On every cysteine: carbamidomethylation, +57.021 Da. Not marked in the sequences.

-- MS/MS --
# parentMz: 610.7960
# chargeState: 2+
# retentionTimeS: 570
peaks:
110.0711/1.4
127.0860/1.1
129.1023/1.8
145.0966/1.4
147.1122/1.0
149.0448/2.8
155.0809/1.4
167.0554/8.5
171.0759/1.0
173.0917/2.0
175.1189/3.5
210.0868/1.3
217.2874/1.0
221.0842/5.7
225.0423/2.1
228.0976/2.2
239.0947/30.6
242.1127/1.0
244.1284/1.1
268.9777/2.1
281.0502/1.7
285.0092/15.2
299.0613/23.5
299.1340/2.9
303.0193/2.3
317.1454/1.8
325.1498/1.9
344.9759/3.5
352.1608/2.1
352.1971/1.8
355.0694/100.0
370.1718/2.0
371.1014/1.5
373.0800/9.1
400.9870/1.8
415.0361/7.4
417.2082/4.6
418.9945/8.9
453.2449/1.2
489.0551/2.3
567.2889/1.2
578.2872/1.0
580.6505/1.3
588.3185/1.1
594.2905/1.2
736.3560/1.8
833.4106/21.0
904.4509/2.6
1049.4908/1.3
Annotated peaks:
y1 +R 175.12
y6 578.29
y8 +GT 736.36
y9 +P 833.41
y9^2 417.21
y10 +A 904.45
b4 317.15
b3-H2O 228.10
b4-H2O 299.13
b5-H2O 370.17
Proposed sequence: GSTAAPGTTGTGSR
ID confidence: 0.90
Elemental formula: C47H81N17O21
Theoretical neutral mass: 1219.5793 Da
Intensity explained: 14%
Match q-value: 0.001
Protein: Uncharacterized conserved protein (A0A0F7SUZ1)
Position in protein: 104-117
Residues the ladder does not order: G1-A4, G7-T8, T9-S13

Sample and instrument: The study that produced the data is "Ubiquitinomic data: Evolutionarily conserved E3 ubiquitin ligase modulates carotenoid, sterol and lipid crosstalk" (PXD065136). The analysed material came from Phaffia rhodozyma. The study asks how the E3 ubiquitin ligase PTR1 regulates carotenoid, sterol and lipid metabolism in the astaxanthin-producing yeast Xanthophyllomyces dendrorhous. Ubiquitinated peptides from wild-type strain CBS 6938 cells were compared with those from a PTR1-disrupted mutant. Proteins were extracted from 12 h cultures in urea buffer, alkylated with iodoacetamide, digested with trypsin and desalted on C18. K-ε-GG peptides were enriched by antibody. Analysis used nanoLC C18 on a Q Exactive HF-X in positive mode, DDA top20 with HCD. Experimental condition: strain: CBS 6938; material: cells; time: 12 h culture; extract: K-ε-GG ubiquitin remnant peptide enrichment. Enzyme used for proteolysis: trypsin. The measurements used Q Exactive HF-X as the mass spectrometer and HCD for fragmentation.